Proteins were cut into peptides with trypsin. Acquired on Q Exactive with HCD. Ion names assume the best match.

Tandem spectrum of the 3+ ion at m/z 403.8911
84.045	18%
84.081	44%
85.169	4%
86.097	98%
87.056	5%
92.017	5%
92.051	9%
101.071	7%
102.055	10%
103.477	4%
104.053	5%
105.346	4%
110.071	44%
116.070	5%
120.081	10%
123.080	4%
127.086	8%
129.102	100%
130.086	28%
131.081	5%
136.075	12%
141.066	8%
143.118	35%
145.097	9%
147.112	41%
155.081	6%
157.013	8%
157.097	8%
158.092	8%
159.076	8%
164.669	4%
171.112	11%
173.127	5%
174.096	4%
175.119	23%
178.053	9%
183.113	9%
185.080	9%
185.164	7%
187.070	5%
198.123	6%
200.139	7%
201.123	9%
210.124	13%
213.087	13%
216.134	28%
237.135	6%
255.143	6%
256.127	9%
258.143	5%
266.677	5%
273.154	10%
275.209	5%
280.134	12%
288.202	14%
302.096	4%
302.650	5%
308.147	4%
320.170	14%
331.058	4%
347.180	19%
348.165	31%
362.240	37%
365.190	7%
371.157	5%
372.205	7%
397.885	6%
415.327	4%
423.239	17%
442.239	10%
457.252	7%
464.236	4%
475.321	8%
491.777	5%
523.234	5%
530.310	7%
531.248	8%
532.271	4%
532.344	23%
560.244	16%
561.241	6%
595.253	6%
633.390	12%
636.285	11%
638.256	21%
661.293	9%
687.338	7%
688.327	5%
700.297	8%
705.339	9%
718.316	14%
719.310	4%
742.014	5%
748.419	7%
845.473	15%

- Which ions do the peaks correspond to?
  84.045 [immonium Q-NH3], 84.081 [immonium K-NH3], 86.097 [immonium L/I], 101.071 [a1], 110.071 [immonium H], 129.102 [y1-H2O], 130.086 [y1-NH3], 131.081 [int. TG-CO], 141.066 [int. TG-H2O], 143.118 [int. GI-CO], 147.112 [y1], 159.076 [int. TG], 171.112 [int. GI], 173.127 [int. IS-CO], 174.096 [b3-H2O++], 183.113 [int. IS-H2O], 198.123 [int. SK-H2O], 200.139 [a2], 201.123 [int. IS], 210.124 [b2-H2O], 213.087 [int. PD], 216.134 [int. SK], 237.135 [int. VH], 258.143 [int. GIS], 266.677 [y5++], 275.209 [y2], 280.134 [b5-H2O++], 347.180 [b3-H2O], 348.165 [b3-NH3], 362.240 [y3], 365.190 [b3], 371.157 [int. PDTG], 397.885 [precursor-H2O+++], 423.239 [y8++], 475.321 [y4], 491.777 [y9++], 532.271 [b10++], 532.344 [y5], 560.244 [b5-NH3], 633.390 [y6], 661.293 [b6-NH3], 718.316 [b7-NH3], 748.419 [y7], 845.473 [y8]

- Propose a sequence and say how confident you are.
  {"QVHPDTGISKK": "secure, 99%"}

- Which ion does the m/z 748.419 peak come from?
  Identity of m/z 748.419: y7 - the last 7 residues (DTGISKK), charge 1+.

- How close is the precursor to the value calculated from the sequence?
  We calculate m/z 403.8911, so the error is +0.1 ppm.